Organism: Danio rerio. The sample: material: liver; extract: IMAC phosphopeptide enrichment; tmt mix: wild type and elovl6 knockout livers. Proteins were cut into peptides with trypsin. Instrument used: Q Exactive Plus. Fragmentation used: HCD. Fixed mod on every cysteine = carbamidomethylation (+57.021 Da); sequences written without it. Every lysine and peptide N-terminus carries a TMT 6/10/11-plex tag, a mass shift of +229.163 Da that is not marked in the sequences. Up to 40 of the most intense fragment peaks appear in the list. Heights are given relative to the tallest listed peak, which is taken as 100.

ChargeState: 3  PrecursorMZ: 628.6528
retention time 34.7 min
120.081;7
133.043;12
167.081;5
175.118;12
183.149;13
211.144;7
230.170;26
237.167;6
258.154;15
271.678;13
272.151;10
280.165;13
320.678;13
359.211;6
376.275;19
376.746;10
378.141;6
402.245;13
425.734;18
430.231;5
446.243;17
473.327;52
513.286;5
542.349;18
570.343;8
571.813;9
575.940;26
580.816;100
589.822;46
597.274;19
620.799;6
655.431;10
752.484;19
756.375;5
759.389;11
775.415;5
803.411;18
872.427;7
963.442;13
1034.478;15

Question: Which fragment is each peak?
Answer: {"376.275": "y1", "473.327": "y2", "237.167": "y2²⁺", "425.734": "y5²⁺", "359.211": "b1", "446.243": "b2", "803.411": "b5", "963.442": "b6", "1034.478": "b7", "542.349": "y3-H3PO4", "271.678": "y3-H3PO4²⁺", "655.431": "y4-H3PO4", "752.484": "y5-H3PO4", "376.746": "y5-H3PO4²⁺", "775.415": "a5", "378.141": "internal PLS[+79.9663]", "133.043": "Imm-C(cam)", "230.170": "intact tag"}

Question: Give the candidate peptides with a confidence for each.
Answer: ESPPYCAPLS[+79.9663]PK
Assignment confidence: very high, 99%

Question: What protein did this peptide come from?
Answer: Sex comb on midleg-like protein 2 isoform X1 (LOC100330797, A0AC58IN04), residues 522 to 533.